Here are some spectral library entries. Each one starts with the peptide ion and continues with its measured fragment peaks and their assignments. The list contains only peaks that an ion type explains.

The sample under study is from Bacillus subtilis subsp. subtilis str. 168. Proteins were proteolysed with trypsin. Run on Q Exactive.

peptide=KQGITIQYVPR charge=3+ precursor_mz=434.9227
101.072   16 imm(Q)
120.081   4 b_2-H2O(2+)
136.076   28 imm(Y)
158.092   5 y_1-NH3
175.119   22 y_1
187.145   16 int. IT-CO
215.141   4 int. IT
255.145   38 y_2-NH3
257.161   6 b_2
272.172   55 y_2
299.173   5 int. QGI
371.245   19 y_3
427.266   10 b_4
500.321   4 a_5
510.304   28 b_5-H2O
528.317   45 b_5
534.304   100 y_4
641.400   9 b_6
645.338   40 y_5-NH3
662.365   40 y_5
Confidence: 99%

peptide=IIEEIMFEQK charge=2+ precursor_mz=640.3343
120.082   24 imm(F)
129.103   15 y_1-H2O
147.112   13 y_1
199.181   100 a_2
227.176   32 b_2
258.144   23 y_2-NH3
275.171   13 y_2
279.117   10 int. MF
551.283   12 y_4
682.321   22 y_5
924.447   27 y_7
1053.482   40 y_8
Confidence: 99%